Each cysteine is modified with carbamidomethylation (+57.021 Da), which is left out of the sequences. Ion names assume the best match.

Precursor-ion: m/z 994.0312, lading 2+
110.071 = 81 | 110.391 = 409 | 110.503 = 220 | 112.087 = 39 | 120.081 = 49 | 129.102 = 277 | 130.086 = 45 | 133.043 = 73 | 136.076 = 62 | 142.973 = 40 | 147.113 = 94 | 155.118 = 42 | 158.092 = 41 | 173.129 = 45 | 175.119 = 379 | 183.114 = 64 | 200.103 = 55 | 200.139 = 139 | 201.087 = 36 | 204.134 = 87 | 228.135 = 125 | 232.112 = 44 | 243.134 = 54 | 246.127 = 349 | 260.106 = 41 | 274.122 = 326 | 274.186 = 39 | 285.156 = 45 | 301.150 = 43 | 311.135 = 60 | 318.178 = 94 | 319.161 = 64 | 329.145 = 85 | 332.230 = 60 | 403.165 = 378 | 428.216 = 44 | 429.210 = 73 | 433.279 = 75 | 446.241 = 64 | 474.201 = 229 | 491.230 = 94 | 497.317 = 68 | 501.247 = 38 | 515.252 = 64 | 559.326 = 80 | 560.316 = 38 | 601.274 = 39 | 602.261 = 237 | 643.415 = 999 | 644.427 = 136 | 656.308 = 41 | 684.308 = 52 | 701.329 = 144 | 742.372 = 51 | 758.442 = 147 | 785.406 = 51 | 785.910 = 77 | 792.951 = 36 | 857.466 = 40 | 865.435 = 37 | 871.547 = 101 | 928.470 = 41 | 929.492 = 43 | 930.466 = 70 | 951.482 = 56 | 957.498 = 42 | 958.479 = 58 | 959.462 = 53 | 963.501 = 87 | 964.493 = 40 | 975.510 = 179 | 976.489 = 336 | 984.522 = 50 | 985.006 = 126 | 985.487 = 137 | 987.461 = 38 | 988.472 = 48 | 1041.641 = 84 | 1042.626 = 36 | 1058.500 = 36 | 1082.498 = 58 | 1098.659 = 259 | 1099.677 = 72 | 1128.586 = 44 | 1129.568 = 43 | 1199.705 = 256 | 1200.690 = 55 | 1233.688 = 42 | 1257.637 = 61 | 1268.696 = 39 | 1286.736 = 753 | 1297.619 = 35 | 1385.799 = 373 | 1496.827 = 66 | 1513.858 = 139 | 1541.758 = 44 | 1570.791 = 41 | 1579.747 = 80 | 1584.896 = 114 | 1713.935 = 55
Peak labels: 643.415 [y6], 1286.736 [y13], 403.165 [b3], 1385.799 [y14], 246.127 [a2], 274.122 [b2], 129.102 [y1-H2O], 1098.659 [y11], 1199.705 [y12], 602.261 [b5], 474.201 [b4], 758.442 [y7], 701.329 [b6], 1513.858 [y15], 200.139 [int(QV-CO)], 228.135 [int(QV)], 1584.896 [y16], 147.113 [y1], 329.145 [int(EAQ)], 1041.641 [y10], 433.279 [y4], 133.043 [a1], 1496.827 [y15-NH3], 311.135 [int(EAQ-H2O)], 332.230 [y3], 200.103 [int(AQ)], 1713.935 [y17], 243.134 [int(LE)], 684.308 [b6-NH3], 130.086 [y1-NH3], 428.216 [int(EAQV)], 857.466 [y17^2], 201.087 [int(EA)], 792.951 [y16^2]
Peptide: CLEAQVSTGGIIDPLTGKK 99%
Mods: only the fixed ones
Chemical formula: C85H147N23O29S
Mass error: +1.1 ppm
Intensity explained: 55%
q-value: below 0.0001
Protein: Isoform 3 of Dystonin (DST, Q03001-3)
Position in protein: 2479-2497
Species: Homo sapiens
Order not fixed by the main ion series: C1-L2, G10-I12, P14-L15, G17-K18

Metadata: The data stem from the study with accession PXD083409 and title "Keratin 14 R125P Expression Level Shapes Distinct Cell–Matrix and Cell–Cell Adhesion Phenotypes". The sample was sourced from Homo sapiens. Sample conditions: material: integrin adhesion complexes from keratinocytes; time: 72 h culture; extract: DTBP-crosslinked integrin adhesion complex isolation, in-gel trypsin digestion. Protease: trypsin. Instrument of acquisition: Q Exactive HF.